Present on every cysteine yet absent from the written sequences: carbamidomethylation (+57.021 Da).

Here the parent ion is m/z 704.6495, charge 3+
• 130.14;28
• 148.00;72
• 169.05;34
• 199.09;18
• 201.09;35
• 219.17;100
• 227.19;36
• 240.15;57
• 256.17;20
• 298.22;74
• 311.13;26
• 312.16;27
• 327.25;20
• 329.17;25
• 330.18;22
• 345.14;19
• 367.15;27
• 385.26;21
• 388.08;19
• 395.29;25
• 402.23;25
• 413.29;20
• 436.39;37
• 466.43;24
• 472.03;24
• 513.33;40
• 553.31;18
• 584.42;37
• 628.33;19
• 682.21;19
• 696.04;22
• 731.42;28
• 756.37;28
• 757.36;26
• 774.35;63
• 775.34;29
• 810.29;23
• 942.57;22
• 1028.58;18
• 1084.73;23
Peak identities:
ion	m/z
y1-H2O	130.14
y1	148.00
b2	201.09
y2	219.17
y3-H2O	329.17
b4-H2O	413.29
b8²⁺	436.39
b6-H2O	628.33
y7	731.42
b7-H2O	756.37
b7	774.35
b7 isotope	775.34
b9	942.57
y10	1028.58
Hits:
1. EATEQSQPAAAPEAPASEQAE, 90%
Modified residues: none; Calculated monoisotopic mass: 2110.9291 Da; Measured neutral mass: 2110.927 Da

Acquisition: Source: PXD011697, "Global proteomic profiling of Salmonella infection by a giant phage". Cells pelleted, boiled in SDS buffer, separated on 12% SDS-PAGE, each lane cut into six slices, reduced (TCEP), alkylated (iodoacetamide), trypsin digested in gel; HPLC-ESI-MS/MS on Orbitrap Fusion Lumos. The sample: organism: Salmonella enterica serovar Typhimurium; material: cells; medium: M9CA medium with glucose. The proteins were cleaved with trypsin. What were the spectra measured on? Orbitrap Fusion Lumos. MS2 resolution: low (0.5 m/z tolerance).